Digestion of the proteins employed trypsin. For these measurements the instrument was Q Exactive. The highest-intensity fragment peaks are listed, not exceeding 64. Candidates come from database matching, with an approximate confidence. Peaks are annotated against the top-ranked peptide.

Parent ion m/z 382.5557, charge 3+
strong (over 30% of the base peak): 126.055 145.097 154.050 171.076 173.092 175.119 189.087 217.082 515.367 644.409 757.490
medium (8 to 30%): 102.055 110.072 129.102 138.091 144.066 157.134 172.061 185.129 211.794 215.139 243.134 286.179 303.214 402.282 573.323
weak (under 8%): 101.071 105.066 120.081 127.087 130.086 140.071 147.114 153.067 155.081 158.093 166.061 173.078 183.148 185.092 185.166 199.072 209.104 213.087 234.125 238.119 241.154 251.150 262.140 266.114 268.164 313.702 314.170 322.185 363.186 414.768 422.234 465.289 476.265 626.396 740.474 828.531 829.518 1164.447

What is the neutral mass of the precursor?
The expression (m/z − 1.00728) × 3 evaluates to 1144.645 Da.

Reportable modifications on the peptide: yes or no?
The answer is no.

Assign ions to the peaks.
ion	m/z
y1 +R	175.119
y2 +K	303.214
y3 +V	402.282
y4 +L	515.367
y5 +E	644.409
y6 +L	757.490
y7 +A	828.531
y7++	414.768
y8++ +T	465.289
b2 +SE	217.082
y1-NH3	158.093
y5-H2O	626.396
y5-H2O++	313.702
y6-NH3	740.474
b2-H2O	199.072
a2	189.087
int. TA-CO	145.097
int. TA-H2O	155.081
int. AL-CO	157.134
int. TA	173.092
int. AL	185.129
int. LE-CO	215.139
int. LE	243.134
int. TAL-H2O	268.164
int. TAL	286.179
int. ALE	314.170
E immonium	102.055

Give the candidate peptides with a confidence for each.
SETALELVKR
How sure: 99%
Not ruled out: none

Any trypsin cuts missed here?
Cleavage did not occur after K9; the total is 1.